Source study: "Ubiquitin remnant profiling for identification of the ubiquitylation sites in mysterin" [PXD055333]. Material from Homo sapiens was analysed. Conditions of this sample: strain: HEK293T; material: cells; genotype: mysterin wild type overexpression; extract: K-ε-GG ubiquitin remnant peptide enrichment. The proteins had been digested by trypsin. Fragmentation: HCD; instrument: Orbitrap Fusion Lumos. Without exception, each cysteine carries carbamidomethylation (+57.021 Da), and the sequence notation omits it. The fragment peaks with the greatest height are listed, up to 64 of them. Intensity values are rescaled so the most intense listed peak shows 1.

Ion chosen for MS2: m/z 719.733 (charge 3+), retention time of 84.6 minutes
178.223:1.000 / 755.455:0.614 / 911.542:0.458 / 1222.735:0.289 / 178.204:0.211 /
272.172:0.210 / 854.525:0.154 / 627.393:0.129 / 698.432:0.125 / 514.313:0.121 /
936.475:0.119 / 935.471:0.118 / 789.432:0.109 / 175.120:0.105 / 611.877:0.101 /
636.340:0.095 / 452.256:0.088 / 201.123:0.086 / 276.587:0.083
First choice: MSVFQTQLPTLGVGALK[+114.0429]PR (very high, 99%)
Modifications: a diglycine remnant of ubiquitin on K17
Chemical formula: C96H161N27O27S
Calculated monoisotopic mass: 2156.1776 Da
Share of listed intensity explained: 60%
Bonds covered: 9 of 18
From protein: Protein transport protein Sec24A (SEC24A, O95486)
Protein's organism: Homo sapiens
What each peak is:
178.223:1.000 ? / 755.455:0.614 y6 / 911.542:0.458 y8 / 1222.735:0.289 y11 / 178.204:0.211 ? /
272.172:0.210 y2 / 854.525:0.154 y7 / 627.393:0.129 y4 / 698.432:0.125 y5 / 514.313:0.121 y3 /
936.475:0.119 b8 isotope / 935.471:0.118 b8 / 789.432:0.109 ? / 175.120:0.105 y1 / 611.877:0.101 y11(2+) /
636.340:0.095 ? / 452.256:0.088 ? / 201.123:0.086 ? / 276.587:0.083 ?